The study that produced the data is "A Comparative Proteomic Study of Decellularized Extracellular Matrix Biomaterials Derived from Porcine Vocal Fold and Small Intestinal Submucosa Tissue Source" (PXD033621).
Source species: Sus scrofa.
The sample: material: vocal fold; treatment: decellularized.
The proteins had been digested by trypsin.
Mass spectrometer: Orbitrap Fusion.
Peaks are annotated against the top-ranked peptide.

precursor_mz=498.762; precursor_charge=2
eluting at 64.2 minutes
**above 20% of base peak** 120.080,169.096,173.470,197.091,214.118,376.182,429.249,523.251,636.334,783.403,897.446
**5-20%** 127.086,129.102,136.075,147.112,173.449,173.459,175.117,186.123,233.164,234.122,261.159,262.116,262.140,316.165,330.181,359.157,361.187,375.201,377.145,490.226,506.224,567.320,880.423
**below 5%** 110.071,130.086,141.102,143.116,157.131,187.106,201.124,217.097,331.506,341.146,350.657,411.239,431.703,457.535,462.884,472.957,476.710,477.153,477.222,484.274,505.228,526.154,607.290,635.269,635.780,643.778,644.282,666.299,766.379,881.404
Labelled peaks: 147.112 y1 +K | 262.140 y2 +D | 376.182 y3 +N | 523.251 y4 +F | 636.334 y5 +I | 783.403 y6 +F | 897.446 y7 +N | 214.118 b2 +VN | 361.187 b3 +F | 129.102 y1-H2O | 130.086 y1-NH3 | 359.157 y3-NH3 | 506.224 y4-NH3 | 766.379 y6-NH3 | 880.423 y7-NH3 | 197.091 b2-NH3 | 186.123 a2 | 233.164 int FI-CO | 234.122 int NF-CO | 261.159 int FI | 262.116 int NF | 375.201 int NFI | 377.145 int FND | 490.226 int IFND | 120.080 immonium F
Shortlist:
* VNFIFNDK (confident, 99%)
Calculated mass: 995.5076 Da | Cleavages seen: 7 of 7 | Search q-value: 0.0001